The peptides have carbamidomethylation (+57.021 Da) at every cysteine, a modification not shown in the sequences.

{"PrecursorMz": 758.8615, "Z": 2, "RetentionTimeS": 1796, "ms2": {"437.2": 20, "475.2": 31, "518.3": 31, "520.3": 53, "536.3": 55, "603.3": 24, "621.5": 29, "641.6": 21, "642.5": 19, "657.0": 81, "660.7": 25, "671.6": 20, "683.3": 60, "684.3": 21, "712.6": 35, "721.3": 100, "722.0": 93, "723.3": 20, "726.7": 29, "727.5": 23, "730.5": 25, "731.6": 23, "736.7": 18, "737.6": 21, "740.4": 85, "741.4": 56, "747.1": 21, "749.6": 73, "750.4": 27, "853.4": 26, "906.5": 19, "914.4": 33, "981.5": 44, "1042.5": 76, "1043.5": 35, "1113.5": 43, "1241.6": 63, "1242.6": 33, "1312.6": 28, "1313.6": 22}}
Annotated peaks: 721.3 b13++ | 657.0 b12++ | 1042.5 b9 | 749.6 prec-H2O++ | 1241.6 b11 | 536.3 b5 | 981.5 y9 | 1113.5 b10 | 1043.5 b9 M+1 | 1242.6 b11 M+1 | 914.4 b8 | 518.3 b5-H2O | 475.2 y5 | 621.5 b11++ | 1312.6 b12 | 853.4 y8 | 603.3 y6 | 1313.6 b12 M+1 | 437.2 b4
Likeliest peptide: SFMAVKSYQAQAEG (prob. 99%)
Mods: none; Formula: C66H101N17O22S; Mass error: +3.7 ppm; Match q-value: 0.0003; Neutral mass: 1515.708 Da; Order not shown by the fragments: S1-A4, S7-Y8

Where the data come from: Sample details: run type: standard; material: synthetic tryptic peptide pool. MS instrument: Orbitrap Fusion ETD | fragmentation: CID. The fragment scans are low resolution (about ±0.5 m/z). No biological sample was used; the peptides were synthesised.